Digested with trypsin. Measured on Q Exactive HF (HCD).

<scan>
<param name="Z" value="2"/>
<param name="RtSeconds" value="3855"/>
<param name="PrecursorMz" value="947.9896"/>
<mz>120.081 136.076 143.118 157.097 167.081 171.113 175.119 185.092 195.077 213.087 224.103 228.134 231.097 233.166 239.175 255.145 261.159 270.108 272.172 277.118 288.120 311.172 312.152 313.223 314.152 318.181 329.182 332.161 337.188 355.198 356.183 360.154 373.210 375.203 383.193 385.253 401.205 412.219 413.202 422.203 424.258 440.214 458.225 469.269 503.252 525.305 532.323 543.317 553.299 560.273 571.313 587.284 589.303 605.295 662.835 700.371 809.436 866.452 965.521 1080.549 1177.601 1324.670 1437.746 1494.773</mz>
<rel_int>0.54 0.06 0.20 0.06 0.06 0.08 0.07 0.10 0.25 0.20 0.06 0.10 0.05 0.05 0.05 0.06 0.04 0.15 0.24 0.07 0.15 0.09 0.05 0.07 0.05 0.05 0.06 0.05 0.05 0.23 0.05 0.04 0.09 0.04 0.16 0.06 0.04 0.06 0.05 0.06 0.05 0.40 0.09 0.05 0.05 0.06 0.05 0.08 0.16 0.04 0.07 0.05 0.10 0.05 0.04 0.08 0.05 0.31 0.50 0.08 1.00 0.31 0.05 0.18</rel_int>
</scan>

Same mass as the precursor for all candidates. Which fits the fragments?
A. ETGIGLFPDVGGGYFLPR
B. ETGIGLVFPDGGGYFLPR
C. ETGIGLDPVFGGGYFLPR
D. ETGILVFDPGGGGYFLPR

Candidate A. b and y ions with a match: 19 for A, 15 for B, 15 for C and 10 for D.

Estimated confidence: 0.99
Fragment matches: imm. F (120.081), imm. Y (136.076), GI-CO internal (143.118), VG internal (157.097), GI internal (171.113), y1+ (175.119), b2-H2O+ (213.087), GIG internal (228.134), b2+ (231.097), LF-CO internal (233.166), y2-NH3+ (255.145), LF internal (261.159), b3-H2O+ (270.108), y2+ (272.172), b3+ (288.120), GLF internal (318.181), TGIG internal (329.182), FPD internal (360.154), a4+ (373.210), b4-H2O+ (383.193), y3+ (385.253), b4+ (401.205), b5-H2O+ (440.214), b5+ (458.225), y4+ (532.323), a6+ (543.317), b6-H2O+ (553.299), b6+ (571.313), y11++ (589.303), y12++ (662.835), b7-H2O+ (700.371), y7+ (809.436), y8+ (866.452), y9+ (965.521), y10+ (1080.549), y11+ (1177.601), y12+ (1324.670), y13+ (1437.746), y14+ (1494.773)